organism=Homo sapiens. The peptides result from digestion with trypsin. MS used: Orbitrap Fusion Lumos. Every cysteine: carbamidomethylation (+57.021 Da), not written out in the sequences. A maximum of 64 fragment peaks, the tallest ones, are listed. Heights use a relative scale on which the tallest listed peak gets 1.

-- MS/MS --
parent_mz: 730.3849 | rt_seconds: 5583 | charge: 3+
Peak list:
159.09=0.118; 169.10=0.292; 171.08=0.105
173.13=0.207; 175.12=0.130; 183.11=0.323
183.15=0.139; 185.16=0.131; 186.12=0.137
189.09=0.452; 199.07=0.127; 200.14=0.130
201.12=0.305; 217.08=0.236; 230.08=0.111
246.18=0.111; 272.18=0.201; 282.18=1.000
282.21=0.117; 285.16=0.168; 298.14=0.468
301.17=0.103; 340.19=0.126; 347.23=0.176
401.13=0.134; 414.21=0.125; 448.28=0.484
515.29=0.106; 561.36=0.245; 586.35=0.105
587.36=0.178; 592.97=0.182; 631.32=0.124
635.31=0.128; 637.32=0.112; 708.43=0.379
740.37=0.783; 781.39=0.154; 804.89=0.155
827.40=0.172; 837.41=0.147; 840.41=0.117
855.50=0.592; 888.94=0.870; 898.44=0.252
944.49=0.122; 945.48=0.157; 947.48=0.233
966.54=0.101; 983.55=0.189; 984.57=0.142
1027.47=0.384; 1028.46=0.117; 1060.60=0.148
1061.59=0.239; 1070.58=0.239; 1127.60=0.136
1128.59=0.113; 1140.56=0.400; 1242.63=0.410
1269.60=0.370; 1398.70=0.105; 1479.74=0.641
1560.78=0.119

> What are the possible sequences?
VTVLPAEPIEIEASHADIER
Certainty: 99%

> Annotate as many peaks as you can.
b3-H2O at 282.18; y16 2+ at 888.94; y6 at 740.37; y13 at 1479.74; int PAE at 298.14; y10 at 1140.56; y9 at 1027.47; y11 at 1269.60; b2-H2O at 183.11; b2 at 201.12; int PA at 169.10; y8 at 898.44; a2 at 173.13; y7 at 827.40; y17 2+ at 945.48; y14 2+ at 804.89; y1 at 175.12; y11 2+ at 635.31; int EPI at 340.19; y15 2+ at 840.41